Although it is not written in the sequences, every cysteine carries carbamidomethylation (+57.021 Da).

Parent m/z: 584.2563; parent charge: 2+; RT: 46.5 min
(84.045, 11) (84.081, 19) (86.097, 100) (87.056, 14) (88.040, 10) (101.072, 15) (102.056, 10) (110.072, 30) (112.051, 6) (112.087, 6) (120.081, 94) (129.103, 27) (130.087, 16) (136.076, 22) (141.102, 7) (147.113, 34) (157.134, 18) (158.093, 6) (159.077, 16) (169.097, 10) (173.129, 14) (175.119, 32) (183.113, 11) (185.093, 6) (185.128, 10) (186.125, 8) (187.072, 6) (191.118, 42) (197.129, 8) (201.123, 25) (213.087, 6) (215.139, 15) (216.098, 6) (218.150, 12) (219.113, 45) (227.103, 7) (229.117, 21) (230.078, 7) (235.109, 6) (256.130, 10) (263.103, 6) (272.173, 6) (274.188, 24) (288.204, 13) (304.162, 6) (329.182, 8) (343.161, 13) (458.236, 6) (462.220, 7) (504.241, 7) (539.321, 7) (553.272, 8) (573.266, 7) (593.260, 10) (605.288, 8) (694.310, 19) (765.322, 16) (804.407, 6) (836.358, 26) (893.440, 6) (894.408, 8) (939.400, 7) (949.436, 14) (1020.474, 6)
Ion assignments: 147.113: y1 | 218.150: y2 | 462.220: y4 | 593.260: y5 | 694.310: y6 | 939.400: y8 | 229.117: b2 | 343.161: b3 | 129.103: y1-H2O | 130.087: y1-NH3 | 329.182: y3-H2O | 201.123: a2 | 84.045: immonium E-H2O | 84.081: immonium K-NH3 | 86.097: immonium L/I | 87.056: immonium N | 88.040: immonium D | 102.056: immonium E
Proposed peptides:
- LDNMTMDEAK (almost certain, 99%)
Modified residues: none
Monoisotopic mass: 1166.4948 Da
Precursor error: +2.8 ppm
Share of listed intensity explained: 36%
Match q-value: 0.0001
Source protein: ACB domain-containing protein (maa-1, Q9XTZ5)
Location: 64-73
Order not shown by the fragments: L1-D2, D7-E8

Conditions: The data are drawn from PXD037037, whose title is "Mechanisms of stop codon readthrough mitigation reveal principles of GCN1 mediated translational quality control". Species in the dataset: Caenorhabditis elegans and Homo sapiens. Enzymatic digestion was performed using trypsin. MS instrument: Q Exactive HF | fragmentation: HCD.